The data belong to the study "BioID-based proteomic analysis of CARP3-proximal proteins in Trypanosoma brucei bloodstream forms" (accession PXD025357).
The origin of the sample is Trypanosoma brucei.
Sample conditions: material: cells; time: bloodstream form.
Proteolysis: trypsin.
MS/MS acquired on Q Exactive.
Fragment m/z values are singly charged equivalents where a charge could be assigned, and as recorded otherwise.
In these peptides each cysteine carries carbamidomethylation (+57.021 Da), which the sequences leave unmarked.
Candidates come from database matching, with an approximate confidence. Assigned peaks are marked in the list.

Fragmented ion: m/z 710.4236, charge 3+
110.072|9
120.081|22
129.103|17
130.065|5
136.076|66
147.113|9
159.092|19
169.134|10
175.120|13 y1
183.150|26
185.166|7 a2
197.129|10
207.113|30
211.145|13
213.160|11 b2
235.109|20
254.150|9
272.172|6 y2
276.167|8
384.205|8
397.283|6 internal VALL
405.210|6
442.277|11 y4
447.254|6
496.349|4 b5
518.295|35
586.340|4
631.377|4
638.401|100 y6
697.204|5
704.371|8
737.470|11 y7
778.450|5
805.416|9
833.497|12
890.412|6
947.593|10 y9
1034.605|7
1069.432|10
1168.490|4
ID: LVVALLETLDDPIVPVAVPR, probability 90%
Chemical formula: C99H169N23O28
Mass error: -0.8 ppm
Share of listed intensity explained: 31%
Bond coverage: 8 of 19
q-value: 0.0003
Order not shown by the fragments: L1-V2, V3-L5, L6-D11, P12-I13, P15-V16, A17-V18